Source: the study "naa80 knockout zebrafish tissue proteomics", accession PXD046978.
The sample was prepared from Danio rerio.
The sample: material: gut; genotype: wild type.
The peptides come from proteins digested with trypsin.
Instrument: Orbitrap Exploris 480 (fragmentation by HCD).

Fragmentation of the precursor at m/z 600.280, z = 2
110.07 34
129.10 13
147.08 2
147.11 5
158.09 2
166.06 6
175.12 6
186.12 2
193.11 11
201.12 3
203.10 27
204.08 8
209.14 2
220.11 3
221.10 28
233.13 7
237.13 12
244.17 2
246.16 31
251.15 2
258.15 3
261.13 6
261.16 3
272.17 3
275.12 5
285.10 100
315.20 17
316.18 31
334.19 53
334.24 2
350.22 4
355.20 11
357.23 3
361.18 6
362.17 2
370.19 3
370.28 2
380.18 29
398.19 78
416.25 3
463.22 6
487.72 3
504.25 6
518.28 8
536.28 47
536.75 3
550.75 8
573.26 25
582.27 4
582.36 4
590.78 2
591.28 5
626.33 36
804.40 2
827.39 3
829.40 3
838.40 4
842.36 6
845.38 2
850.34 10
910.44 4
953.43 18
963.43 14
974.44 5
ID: VHISEDEEGGK
Certainty: 50%
Competing matches: something unlisted, probability 50%
Measured neutral mass: 1198.545 Da
Peak labels:
H immonium	110.07
y1-H2O	129.10
y1	147.11
y2-H2O	186.12
a2	209.14
b2	237.13
y3	261.16
b3	350.22
y10++	550.75
parent-H2O++	591.28
y8	850.34
y9	963.43